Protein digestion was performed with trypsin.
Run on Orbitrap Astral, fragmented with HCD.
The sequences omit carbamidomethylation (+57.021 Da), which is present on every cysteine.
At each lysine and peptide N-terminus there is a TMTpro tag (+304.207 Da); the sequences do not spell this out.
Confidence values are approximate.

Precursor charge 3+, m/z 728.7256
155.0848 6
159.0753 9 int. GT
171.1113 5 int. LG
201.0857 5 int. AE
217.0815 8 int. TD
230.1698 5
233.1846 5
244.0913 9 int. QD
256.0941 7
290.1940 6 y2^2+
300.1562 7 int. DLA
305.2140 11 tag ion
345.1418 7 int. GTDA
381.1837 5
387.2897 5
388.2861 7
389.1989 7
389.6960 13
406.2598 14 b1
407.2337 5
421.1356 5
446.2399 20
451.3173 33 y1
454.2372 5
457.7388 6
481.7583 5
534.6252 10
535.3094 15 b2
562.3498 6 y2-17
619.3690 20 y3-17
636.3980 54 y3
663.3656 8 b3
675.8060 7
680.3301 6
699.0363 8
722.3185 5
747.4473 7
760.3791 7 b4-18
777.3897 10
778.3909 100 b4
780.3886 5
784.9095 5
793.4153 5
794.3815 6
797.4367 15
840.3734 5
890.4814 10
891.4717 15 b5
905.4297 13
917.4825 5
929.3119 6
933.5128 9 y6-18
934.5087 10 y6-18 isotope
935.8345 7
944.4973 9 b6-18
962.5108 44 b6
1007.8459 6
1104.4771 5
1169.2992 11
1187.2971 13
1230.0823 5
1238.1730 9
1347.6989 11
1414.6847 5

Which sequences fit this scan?
TEQDLALGTDAEGQK
Confidence in the match: 99%

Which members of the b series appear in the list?
b1, b2, b3, b4, b5 and b6.

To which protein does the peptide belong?
Syntaxin-binding protein 3 (STXBP3, O00186), residues 368 to 382.

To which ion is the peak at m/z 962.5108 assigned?
For m/z 962.5108, the assignment is b6: the first 6 residues (TEQDLA), charge 1+.

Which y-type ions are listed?
y1, y2 and y3.